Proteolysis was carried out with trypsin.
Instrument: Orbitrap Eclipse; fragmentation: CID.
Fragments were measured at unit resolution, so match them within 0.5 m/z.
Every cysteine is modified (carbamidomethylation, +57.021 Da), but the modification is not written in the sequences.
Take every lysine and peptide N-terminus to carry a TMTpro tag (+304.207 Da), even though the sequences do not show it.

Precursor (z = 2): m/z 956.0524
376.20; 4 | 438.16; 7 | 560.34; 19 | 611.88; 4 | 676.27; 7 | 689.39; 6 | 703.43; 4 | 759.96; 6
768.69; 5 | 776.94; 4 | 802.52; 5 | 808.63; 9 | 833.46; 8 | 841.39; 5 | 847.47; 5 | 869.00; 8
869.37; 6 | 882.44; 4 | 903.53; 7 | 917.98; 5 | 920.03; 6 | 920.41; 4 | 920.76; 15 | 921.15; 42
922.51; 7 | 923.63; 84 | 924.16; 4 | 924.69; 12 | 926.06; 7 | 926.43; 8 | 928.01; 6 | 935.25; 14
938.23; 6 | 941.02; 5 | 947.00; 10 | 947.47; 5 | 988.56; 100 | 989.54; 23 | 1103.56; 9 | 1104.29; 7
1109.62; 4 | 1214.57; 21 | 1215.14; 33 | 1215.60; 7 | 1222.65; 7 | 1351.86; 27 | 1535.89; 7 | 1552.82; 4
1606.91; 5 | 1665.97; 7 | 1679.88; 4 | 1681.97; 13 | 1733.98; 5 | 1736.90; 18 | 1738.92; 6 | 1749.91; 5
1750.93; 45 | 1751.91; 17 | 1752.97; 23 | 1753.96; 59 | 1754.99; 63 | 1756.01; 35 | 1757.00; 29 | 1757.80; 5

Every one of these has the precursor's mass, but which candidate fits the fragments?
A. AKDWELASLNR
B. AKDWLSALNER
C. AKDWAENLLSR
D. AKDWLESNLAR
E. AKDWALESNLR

Pick D, AKDWLESNLAR. Number of matched b and y ions: 14 for A, 14 for B, 11 for C, 21 for D and 11 for E.

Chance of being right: 99%
Identified fragments:
ion	m/z
b1	376.20
y5	560.34
b5²⁺	611.88
y6	689.39
b8²⁺	776.94
y7	802.52
b2	808.63
b9²⁺	833.46
b10²⁺	869.00
b3	923.63
p-H2O²⁺	947.00
y8	988.56
y8 iso1	989.54
y9	1103.56
b4	1109.62
b5	1222.65
b6	1351.86
b8	1552.82
b9	1665.97
b10	1736.90